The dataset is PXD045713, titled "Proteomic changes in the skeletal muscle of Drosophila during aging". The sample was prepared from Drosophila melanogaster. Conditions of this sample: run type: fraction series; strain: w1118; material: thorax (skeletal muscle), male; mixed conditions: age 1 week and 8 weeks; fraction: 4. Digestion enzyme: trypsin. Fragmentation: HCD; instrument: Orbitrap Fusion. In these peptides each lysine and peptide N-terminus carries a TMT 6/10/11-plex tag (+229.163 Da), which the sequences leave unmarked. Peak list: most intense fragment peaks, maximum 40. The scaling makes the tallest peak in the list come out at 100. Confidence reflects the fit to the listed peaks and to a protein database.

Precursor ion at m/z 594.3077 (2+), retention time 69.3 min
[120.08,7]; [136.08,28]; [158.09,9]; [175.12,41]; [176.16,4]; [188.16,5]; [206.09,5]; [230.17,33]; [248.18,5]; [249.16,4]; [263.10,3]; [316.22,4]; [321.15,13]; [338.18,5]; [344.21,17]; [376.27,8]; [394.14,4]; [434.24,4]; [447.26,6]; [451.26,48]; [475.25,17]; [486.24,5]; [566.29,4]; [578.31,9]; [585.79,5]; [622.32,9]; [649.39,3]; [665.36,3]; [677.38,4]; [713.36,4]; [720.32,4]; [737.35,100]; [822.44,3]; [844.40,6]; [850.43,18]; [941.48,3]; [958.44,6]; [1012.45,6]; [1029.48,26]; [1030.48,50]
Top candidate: NMFDLYR (99%)
Elemental formula: C51[13C]4H83N12[15N]O14S
Bond coverage: 6 of 6
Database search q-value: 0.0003
Observed mass: 1186.601 Da
Ions assigned:
[120.08,7] F immonium; [136.08,28] Y immonium; [158.09,9] y1-NH3; [175.12,41] y1; [176.16,4] unassigned; [188.16,5] unassigned; [206.09,5] unassigned; [230.17,33] tag ion; [248.18,5] unassigned; [249.16,4] unassigned; [263.10,3] internal FD; [316.22,4] a1; [321.15,13] y2-NH3; [338.18,5] y2; [344.21,17] b1; [376.27,8] unassigned; [394.14,4] internal MFD; [434.24,4] y3-NH3; [447.26,6] a2; [451.26,48] y3; [475.25,17] b2; [486.24,5] unassigned; [566.29,4] y4; [578.31,9] unassigned; [585.79,5] precursor-NH3++; [622.32,9] b3; [649.39,3] unassigned; [665.36,3] unassigned; [677.38,4] unassigned; [713.36,4] y5; [720.32,4] b4-NH3; [737.35,100] b4; [822.44,3] a5; [844.40,6] y6; [850.43,18] b5; [941.48,3] unassigned; [958.44,6] unassigned; [1012.45,6] unassigned; [1029.48,26] unassigned; [1030.48,50] unassigned